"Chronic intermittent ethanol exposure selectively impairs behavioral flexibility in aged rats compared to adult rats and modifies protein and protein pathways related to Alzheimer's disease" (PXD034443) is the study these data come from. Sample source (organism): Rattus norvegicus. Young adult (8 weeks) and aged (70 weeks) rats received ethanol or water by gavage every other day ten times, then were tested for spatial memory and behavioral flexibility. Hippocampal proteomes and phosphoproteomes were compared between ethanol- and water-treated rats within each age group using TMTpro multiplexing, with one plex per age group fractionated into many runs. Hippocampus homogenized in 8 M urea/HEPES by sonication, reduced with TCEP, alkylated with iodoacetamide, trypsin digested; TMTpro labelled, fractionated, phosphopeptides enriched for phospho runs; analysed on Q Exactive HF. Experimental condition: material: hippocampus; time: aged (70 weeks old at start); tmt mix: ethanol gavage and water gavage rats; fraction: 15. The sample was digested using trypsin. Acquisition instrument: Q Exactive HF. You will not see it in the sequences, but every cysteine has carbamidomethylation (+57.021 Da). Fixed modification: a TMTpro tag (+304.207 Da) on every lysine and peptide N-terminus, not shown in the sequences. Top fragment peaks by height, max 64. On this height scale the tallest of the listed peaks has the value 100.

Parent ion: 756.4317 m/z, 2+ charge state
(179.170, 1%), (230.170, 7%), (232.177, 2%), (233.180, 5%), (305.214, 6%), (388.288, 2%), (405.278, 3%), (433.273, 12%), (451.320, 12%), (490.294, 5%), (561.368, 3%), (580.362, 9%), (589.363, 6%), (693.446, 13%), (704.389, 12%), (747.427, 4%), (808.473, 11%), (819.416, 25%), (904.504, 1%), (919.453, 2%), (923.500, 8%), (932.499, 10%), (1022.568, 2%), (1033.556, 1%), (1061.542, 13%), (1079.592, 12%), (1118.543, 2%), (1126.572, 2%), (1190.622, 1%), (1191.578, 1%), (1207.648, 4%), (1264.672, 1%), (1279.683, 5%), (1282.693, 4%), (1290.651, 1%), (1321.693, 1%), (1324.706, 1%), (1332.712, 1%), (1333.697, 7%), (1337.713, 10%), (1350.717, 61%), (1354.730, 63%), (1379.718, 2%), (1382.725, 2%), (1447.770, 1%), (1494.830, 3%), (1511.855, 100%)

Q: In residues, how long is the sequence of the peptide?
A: 8 amino acid residues.

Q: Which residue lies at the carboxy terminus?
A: K, that is, lysine.

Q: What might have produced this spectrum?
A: QGVDDIEK
Assignment confidence: 0.99
Next best: none found

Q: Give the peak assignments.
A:
1511.855: precursor
819.416: b5
693.446: y3
1061.542: b7
1079.592: y7
704.389: b4
451.320: y1
433.273: b1
808.473: y4
932.499: b6
580.362: y2
923.500: y5
589.363: b3
305.214: intact tag
490.294: b2
747.427: precursor-H2O++
405.278: a1
561.368: a3
1022.568: y6
904.504: a6

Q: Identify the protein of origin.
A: Microtubule-associated protein 1B (Map1b, P15205), residues 911 to 918.

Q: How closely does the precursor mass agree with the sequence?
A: The theoretical value, m/z 756.4317, yields a relative error of 0.0 ppm.